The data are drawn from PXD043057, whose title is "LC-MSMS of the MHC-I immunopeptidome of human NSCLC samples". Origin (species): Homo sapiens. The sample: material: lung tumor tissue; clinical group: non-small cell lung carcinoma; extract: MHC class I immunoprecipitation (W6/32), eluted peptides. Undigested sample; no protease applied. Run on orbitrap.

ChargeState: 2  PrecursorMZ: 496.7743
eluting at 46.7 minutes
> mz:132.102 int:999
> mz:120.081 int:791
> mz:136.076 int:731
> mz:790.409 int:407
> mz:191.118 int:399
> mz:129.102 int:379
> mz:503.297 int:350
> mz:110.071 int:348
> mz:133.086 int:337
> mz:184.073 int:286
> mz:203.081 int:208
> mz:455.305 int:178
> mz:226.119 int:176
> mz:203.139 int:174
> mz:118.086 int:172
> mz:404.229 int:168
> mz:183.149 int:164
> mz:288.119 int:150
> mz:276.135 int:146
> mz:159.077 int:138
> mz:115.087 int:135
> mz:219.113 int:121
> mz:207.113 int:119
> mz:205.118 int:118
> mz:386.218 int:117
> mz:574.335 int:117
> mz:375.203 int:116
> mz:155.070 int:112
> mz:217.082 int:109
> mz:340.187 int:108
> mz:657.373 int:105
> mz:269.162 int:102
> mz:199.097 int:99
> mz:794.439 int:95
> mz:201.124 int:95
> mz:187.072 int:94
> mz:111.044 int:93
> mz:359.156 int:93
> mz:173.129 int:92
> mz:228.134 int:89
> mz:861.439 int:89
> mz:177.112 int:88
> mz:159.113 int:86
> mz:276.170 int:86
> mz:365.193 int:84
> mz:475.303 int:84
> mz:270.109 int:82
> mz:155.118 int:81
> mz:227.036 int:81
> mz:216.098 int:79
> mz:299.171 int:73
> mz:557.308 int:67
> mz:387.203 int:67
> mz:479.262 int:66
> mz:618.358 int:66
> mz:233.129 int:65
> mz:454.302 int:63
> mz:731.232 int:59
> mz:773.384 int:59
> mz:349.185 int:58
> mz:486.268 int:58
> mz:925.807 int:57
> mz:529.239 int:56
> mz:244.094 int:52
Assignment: KFQVATDAL
Assignment confidence: almost certain
Other possibilities: n/a
Modified residues: none
Elemental formula: C45H73N11O14
Theoretical neutral mass: 991.5338 Da
Matched intensity: 40%
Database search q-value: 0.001
Protein match: Nuclear mitotic apparatus protein 1 (NUMA1, Q14980)
Organism: Homo sapiens
Neutral mass: 991.534 Da
Peaks accounted for: [(132.102, "y1"), (203.139, "y2"), (276.170, "b2"), (404.229, "b3"), (503.297, "b4"), (574.335, "b5"), (790.409, "b7"), (861.439, "b8"), (386.218, "b3-H2O"), (387.203, "b3-NH3"), (486.268, "b4-NH3"), (557.308, "b5-NH3"), (657.373, "b6-H2O"), (773.384, "b7-NH3"), (475.303, "a4"), (270.109, "internal ATD-H2O"), (288.119, "internal ATD"), (299.171, "internal QVA"), (359.156, "internal ATDA"), (375.203, "internal FQV"), (120.081, "imm F")]